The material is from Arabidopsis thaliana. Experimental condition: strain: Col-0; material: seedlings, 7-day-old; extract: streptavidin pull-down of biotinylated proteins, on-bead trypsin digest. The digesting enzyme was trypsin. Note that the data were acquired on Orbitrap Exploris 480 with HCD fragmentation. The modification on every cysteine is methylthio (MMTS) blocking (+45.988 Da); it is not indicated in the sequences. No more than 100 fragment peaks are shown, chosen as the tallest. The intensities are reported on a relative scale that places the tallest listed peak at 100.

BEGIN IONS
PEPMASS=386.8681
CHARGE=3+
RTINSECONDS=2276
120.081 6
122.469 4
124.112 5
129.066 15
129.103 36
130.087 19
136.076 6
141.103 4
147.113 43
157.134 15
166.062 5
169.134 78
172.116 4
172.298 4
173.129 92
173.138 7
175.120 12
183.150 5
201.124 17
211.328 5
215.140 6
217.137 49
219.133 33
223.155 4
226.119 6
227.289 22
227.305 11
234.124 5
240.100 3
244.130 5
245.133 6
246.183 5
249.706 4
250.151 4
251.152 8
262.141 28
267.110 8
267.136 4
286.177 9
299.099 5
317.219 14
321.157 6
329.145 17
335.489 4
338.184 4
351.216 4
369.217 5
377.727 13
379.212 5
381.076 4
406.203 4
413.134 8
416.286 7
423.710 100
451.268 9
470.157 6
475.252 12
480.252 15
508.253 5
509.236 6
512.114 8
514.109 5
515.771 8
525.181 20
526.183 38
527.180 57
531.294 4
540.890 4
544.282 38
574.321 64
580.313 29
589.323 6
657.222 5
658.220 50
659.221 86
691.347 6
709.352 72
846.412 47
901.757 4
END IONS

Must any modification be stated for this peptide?
Negative.

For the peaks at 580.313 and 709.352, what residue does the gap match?
The spacing of 129.039 matches glutamate (E), whose residue mass is 129.043.

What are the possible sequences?
1) AGAIHEEIYR	0.99

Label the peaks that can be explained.
423.710: y6^2; 709.352: y5; 846.412: y6; 544.282: y9^2; 580.313: y4; 480.252: y7^2; 129.066: b2; 175.120: y1; 451.268: y3; 515.771: y8^2; 691.347: y5-H2O; 136.076: immonium Y; 509.236: internal IHEE; 321.157: y2-NH3; 379.212: internal GAIH; 338.184: y2